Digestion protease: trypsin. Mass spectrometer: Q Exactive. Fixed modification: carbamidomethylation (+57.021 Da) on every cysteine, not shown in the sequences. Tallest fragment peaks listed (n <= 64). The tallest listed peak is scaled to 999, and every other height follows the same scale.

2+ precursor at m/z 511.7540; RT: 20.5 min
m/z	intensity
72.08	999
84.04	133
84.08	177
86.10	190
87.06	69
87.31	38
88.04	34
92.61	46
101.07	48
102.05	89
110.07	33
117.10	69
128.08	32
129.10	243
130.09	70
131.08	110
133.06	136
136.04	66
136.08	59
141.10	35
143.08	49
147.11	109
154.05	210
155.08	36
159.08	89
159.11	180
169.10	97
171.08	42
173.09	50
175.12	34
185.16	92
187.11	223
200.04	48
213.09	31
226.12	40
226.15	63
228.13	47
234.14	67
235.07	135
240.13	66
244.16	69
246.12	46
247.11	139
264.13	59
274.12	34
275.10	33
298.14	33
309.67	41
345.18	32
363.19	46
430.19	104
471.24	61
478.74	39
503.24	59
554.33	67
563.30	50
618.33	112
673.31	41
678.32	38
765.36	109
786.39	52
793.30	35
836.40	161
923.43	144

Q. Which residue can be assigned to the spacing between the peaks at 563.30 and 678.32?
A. The match is aspartate (D): gap 115.02, residue mass 115.03.

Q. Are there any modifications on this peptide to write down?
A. No, none.

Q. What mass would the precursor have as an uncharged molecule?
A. 1021.493 Da, the result of (m/z minus 1.00728) times 2.

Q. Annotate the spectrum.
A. y1+ +K = 147.11, y2+ +S = 234.14, y3+ +E = 363.19, y5+ +SI = 563.30, y6+ +D = 678.32, y7+ +S = 765.36, y8+ +A = 836.40, y9+ +S = 923.43, b2+ +VS = 187.11, b4+ +AS = 345.18, y1-H2O+ = 129.10, y1-NH3+ = 130.09, b2-H2O+ = 169.10, b3-H2O+ = 240.13, a2+ = 159.11, parent-NH3++ = 503.24, internal-SA-CO = 131.08, internal-SA = 159.08, imm(V) = 72.08, imm(E-H2O) = 84.04, imm(K-NH3) = 84.08, imm(L/I) = 86.10, imm(D) = 88.04, imm(E) = 102.05

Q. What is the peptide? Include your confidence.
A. {"VSASDSIESK": "99%"}

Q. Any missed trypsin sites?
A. Count: 0.